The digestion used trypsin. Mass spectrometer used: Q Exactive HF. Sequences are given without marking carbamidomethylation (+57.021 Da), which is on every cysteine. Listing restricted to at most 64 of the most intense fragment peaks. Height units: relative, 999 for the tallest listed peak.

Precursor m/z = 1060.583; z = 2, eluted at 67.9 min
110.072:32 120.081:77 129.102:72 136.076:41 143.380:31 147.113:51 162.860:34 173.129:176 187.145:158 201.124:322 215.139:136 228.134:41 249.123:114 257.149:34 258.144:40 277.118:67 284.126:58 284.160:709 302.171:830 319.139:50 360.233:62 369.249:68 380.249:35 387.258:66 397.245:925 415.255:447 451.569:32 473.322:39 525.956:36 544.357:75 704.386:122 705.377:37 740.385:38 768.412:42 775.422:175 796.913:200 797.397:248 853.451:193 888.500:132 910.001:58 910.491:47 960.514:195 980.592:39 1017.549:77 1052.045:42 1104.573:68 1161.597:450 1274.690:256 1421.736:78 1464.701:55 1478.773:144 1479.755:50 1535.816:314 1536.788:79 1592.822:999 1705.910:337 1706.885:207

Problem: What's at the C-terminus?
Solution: K (lysine).

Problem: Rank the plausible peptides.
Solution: {"SITIIGGGFLGSELACALGRK": "high, 99%"}

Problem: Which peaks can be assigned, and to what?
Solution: 120.081 immonium F | 129.102 y1-H2O | 147.113 y1 | 173.129 a2 | 187.145 int. IT-CO | 201.124 b2 | 215.139 int. IT | 228.134 int. IGG | 258.144 int. LGS | 284.160 b3-H2O | 302.171 b3 | 319.139 int. GGGF | 360.233 y3 | 387.258 a4 | 397.245 b4-H2O | 415.255 b4 | 473.322 y4 | 544.357 y5 | 704.386 y6 | 768.412 y15++ | 775.422 y7 | 796.913 y16++ | 853.451 y17++ | 888.500 y8 | 910.001 y18++ | 960.514 y19++ | 1017.549 y9 | 1104.573 y10 | 1161.597 y11 | 1274.690 y12 | 1421.736 y13 | 1478.773 y14 | 1535.816 y15 | 1592.822 y16 | 1705.910 y17